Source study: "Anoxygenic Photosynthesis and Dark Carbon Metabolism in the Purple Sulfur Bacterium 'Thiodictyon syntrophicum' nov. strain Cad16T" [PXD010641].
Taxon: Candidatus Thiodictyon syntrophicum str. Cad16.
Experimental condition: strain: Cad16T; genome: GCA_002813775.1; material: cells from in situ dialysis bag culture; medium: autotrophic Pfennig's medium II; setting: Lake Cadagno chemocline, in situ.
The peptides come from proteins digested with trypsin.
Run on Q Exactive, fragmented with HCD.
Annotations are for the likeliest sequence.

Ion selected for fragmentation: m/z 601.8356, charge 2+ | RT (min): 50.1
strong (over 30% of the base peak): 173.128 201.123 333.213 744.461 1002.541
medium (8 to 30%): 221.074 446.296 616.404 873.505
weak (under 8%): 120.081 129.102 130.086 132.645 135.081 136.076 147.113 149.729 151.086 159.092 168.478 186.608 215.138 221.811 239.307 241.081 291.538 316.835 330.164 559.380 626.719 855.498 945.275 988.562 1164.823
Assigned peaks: y1 (147.11) | y3 (333.21) | y4 (446.30) | y5 (559.38) | y6 (616.40) | y7 (744.46) | y8 (873.51) | y9 (1002.54) | b2 (201.12) | b3 (330.16) | y1-H2O (129.10) | y1-NH3 (130.09) | y8-H2O (855.50) | a2 (173.13)
Suggested sequence: SLEEQGLISVK
Posterior probability: 0.99
Modifications: none
Formula: C52H91N13O19
Calculated mass: 1201.6554 Da
Neutral mass: 1201.657 Da
Residues the ladder does not order: S1-L2, S9-V10